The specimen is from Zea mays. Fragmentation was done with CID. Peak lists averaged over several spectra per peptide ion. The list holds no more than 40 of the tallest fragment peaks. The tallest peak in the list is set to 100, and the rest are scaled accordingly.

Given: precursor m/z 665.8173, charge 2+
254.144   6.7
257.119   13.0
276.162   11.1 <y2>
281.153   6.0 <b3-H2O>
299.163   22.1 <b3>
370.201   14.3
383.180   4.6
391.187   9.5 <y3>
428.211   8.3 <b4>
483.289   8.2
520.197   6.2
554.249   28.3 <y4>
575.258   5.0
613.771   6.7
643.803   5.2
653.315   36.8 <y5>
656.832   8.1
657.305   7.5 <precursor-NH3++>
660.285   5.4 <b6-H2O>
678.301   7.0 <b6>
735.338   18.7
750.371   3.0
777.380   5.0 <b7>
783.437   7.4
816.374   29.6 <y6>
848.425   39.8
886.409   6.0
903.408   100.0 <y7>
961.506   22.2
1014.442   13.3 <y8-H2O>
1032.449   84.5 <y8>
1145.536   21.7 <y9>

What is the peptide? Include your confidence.
NALESYVYDTR (almost certain)

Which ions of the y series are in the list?
y2, y3, y4, y5, y6, y7, y8 and y9.

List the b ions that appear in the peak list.
b3, b4, b6 and b7.

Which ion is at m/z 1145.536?
The annotation at m/z 1145.536 is y9, which stands for the last 9 residues (LESYVYDTR), charge 1+.

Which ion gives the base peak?
m/z 903.408 is due to y7, that is, the last 7 residues (SYVYDTR), charge 1+.